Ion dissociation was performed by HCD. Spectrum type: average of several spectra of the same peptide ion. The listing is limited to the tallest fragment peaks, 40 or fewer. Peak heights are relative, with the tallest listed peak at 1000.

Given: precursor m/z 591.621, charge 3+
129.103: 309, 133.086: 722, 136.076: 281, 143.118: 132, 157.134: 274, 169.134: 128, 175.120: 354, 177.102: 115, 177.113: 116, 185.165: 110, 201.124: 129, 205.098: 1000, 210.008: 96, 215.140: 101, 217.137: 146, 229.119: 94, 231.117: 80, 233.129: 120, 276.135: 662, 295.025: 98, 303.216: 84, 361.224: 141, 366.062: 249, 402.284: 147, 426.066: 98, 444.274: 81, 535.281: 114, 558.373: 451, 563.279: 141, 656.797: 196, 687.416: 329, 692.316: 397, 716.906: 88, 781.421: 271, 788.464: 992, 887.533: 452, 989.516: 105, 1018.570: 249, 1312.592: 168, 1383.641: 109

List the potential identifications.
  FGAIAGC(cys)M(ox)VTEGVVKR | 99%

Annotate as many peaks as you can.
175.120 -> y1 | 303.216 -> y2 | 402.284 -> y3 | 558.373 -> y5 | 687.416 -> y6 | 788.464 -> y7 | 887.533 -> y8 | 444.274 -> y8++ | 205.098 -> b2 | 276.135 -> b3 | 177.102 -> a2 | 201.124 -> int(VT)